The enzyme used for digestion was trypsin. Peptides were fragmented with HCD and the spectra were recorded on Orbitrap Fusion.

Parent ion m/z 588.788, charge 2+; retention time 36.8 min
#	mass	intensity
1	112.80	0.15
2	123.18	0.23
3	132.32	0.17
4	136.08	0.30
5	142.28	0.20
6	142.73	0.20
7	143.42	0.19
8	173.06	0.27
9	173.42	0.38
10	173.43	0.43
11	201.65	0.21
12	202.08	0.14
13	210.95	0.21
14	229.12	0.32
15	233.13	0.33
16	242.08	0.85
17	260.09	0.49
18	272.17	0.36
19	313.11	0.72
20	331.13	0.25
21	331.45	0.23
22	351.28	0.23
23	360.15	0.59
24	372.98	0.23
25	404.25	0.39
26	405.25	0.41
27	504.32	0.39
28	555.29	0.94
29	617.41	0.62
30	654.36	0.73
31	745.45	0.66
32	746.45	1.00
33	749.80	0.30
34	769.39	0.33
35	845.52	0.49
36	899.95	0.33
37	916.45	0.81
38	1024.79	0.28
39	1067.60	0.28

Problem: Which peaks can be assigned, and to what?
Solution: 272.17 (y_2+) | 555.29 (y_5+) | 654.36 (y_6+) | 769.39 (y_7+) | 916.45 (y_8+) | 233.13 (a_2+) | 360.15 (internal-PFD) | 136.08 (imm Y)

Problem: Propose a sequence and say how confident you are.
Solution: YPFDVPGEPR (0.99)

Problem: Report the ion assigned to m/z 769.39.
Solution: The annotation at m/z 769.39 is y_7+, which stands for the last 7 residues (DVPGEPR), charge 1+.